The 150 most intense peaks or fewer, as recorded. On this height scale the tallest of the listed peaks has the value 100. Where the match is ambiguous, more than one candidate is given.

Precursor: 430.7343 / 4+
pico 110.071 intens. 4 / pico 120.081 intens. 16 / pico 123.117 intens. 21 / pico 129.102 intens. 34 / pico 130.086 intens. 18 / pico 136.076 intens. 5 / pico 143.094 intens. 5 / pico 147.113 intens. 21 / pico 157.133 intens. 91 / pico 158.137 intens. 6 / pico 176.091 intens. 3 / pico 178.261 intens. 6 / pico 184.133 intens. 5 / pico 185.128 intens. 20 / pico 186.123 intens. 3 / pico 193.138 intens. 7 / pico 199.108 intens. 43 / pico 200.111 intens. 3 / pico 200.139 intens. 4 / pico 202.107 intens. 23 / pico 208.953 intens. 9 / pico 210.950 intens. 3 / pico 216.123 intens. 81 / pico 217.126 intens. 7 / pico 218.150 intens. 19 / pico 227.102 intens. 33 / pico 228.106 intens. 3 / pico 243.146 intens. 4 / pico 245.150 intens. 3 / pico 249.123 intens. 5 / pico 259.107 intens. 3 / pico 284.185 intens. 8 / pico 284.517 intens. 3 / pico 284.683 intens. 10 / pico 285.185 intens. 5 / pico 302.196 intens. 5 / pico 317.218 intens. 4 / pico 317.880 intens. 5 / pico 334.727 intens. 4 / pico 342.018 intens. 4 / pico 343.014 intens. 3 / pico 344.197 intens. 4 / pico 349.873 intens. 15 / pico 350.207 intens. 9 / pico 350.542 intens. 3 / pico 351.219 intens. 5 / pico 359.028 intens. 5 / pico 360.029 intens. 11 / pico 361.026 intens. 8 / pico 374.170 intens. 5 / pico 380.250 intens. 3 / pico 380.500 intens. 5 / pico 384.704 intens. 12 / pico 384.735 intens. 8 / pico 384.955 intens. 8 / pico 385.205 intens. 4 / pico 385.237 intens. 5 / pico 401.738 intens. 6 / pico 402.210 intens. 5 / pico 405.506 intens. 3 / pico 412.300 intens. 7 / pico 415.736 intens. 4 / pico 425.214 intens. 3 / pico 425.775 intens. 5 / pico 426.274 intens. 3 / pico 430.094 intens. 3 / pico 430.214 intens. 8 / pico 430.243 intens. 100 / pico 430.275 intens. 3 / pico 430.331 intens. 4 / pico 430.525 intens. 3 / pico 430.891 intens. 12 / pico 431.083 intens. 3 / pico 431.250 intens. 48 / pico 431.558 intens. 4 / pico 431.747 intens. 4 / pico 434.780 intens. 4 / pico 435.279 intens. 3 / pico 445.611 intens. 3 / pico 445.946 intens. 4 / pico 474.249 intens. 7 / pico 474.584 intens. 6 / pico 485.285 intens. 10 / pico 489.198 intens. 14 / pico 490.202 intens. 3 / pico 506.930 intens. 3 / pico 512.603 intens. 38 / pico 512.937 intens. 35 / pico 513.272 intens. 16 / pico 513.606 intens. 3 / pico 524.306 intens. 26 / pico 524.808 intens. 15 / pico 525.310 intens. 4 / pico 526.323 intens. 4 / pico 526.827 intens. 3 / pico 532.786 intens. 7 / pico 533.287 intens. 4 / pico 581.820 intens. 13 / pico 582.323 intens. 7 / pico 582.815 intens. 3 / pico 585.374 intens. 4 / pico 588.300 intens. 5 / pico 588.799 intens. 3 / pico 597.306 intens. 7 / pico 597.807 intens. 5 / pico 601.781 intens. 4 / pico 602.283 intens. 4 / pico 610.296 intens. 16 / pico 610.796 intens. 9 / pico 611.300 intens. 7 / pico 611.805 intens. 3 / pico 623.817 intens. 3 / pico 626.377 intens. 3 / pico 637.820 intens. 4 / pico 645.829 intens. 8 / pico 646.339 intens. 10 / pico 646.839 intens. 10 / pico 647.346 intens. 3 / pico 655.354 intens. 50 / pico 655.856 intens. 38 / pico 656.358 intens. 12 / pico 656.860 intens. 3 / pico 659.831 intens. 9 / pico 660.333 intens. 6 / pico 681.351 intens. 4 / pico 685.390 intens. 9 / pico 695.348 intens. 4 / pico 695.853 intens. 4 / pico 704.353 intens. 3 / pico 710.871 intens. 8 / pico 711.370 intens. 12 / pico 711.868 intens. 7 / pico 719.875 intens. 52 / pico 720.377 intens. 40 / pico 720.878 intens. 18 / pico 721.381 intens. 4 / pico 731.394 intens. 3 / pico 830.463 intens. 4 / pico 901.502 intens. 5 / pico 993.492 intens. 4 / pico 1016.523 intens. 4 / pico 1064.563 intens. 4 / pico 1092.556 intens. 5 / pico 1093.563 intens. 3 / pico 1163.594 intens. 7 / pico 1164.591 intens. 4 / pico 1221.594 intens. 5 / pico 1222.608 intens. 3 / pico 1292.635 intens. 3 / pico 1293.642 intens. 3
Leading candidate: ALPEFDGKRFQNVAK, 99%
PTMs: none; Monoisotopic mass: 1718.9104 Da; Precursor error: -1.3 ppm; Matched intensity: 46%; Cleavages seen: 8 of 14; Precursor neutral mass: 1718.908 Da; Residues whose order the peaks leave open: A1-L2, G7-N12
Peak identities: y1 +K 147.113, y2 +A 218.150, y3 +V 317.218, y9++ 524.306, y9+++ 349.873, y10++ +D 581.820, y11++ +F 655.354, y12++ +E 719.875, y13+++ +P 512.603, y13++++ 384.704, b2 +AL 185.128, y1-H2O 129.102, y1-NH3 130.086, y2-H2O 200.139, y11-NH3++ 646.839, y12-H2O++ 710.871, a2 157.133, internal PEF 374.170, internal PEFD 489.198, Imm-F 120.081, a2 isotope 158.137, y9+++ isotope 350.207, y9+++ 2nd isotope 350.542, y13++++ isotope 384.955, y13++++ 2nd isotope 385.205, internal PEFD isotope 490.202, y13+++ isotope 512.937, y13+++ 2nd isotope 513.272, y13+++ 3rd isotope 513.606, y9++ isotope 524.808, y9++ 2nd isotope 525.310, y10++ isotope 582.323, y11-NH3++ isotope 647.346, y11++ isotope 655.856, y11++ 2nd isotope 656.358, y11++ 3rd isotope 656.860, y12-H2O++ isotope 711.370, y12-H2O++ 2nd isotope 711.868, y12++ isotope 720.377, y12++ 2nd isotope 720.878, y12++ 3rd isotope 721.381

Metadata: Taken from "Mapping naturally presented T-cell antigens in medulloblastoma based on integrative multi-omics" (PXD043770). This sample is of Homo sapiens origin. Enzyme: none (no digestion step). Mass spectrometer Orbitrap Fusion Lumos, fragmentation HCD.